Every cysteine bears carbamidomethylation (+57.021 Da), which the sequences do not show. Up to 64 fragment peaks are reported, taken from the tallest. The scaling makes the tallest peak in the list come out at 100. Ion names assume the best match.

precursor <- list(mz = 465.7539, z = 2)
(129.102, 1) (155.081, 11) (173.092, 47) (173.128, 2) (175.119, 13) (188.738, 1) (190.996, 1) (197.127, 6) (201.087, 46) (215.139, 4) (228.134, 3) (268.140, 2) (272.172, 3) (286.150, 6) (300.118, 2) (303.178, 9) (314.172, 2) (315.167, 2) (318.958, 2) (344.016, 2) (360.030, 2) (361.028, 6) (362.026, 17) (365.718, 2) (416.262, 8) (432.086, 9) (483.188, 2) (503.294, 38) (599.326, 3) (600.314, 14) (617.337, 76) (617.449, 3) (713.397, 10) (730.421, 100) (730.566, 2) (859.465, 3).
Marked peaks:
* 175.119 = y1+ +R
* 303.178 = y2+ +Q
* 416.262 = y3+ +L
* 503.294 = y4+ +S
* 617.337 = y5+ +N
* 730.421 = y6+ +L
* 365.718 = y6++
* 859.465 = y7+ +E
* 201.087 = b2+ +AE
* 314.172 = b3+ +L
* 286.150 = y2-NH3+
* 599.326 = y5-H2O+
* 600.314 = y5-NH3+
* 713.397 = y6-NH3+
* 173.092 = a2+
* 228.134 = int LN
* 315.167 = int LNS
Candidate sequences:
1. AELNSLQR, probability 99%
PTMs: none | Theoretical neutral mass: 929.4930 Da | Share of listed intensity explained: 83% | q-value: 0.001

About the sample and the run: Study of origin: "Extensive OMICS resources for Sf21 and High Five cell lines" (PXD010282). Species listed for the study: Spodoptera frugiperda and Trichoplusia ni. Recorded for this sample: strain: High Five; material: cells; extract: tryptic peptides, high pH reversed-phase prefractionated; method: MaxQuant Andromeda peak list, HCD FTMS. The enzyme used for digestion was trypsin. Charge deconvolution was applied to those fragments whose charge was readable.